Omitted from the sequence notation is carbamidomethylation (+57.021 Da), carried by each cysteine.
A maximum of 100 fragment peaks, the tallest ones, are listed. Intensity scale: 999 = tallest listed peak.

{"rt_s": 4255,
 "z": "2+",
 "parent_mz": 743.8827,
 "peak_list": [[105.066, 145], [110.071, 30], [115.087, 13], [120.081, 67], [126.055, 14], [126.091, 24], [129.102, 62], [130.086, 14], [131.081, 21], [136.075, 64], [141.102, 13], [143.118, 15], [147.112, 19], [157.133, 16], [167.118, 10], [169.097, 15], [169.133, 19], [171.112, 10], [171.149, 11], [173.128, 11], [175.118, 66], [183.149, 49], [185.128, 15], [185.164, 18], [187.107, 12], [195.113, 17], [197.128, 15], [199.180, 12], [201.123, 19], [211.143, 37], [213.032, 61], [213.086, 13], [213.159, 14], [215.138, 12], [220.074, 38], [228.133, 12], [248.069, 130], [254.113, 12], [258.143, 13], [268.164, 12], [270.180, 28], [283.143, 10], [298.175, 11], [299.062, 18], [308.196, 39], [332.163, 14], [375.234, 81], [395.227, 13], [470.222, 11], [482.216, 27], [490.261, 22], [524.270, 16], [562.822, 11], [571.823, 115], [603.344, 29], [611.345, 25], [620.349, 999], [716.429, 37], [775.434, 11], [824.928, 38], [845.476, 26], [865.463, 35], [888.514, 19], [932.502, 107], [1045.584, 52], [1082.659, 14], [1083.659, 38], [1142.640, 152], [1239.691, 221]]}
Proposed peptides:
1. SCPPLSELLDTVR: 99%
Modified residues: only the fixed ones
Molecular formula: C63H107N17O22S
Share of listed intensity explained: 69%
Protein match: DNA methylase N-4/N-6 (Moth_0639, Q2RKS2)
Precursor neutral mass: 1485.751 Da
Stretches of unproven order: S1-C2, T11-V12
Labelled peaks: [(167.118, "internal PP-CO"), (173.128, "internal LS-CO"), (175.118, "y1"), (183.149, "internal PL-CO"), (195.113, "internal PP"), (201.123, "internal LS"), (211.143, "internal PL"), (220.074, "a2"), (248.069, "b2"), (298.175, "internal PLS"), (308.196, "internal PPL"), (375.234, "y3"), (395.227, "internal PPLS"), (490.261, "y4"), (524.270, "internal PPLSE"), (562.822, "y10-H2O++"), (571.823, "y10++"), (603.344, "y5"), (611.345, "y11-H2O++"), (620.349, "y11++"), (716.429, "y6"), (845.476, "y7"), (932.502, "y8"), (1045.584, "y9"), (1142.640, "y10"), (1239.691, "y11")]

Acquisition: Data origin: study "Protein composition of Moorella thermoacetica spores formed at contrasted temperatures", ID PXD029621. Origin (species): Moorella thermoacetica ATCC 39073. Proteins were cut into peptides with trypsin. The fragmentation method was HCD, and the measurements were made on Exactive Plus.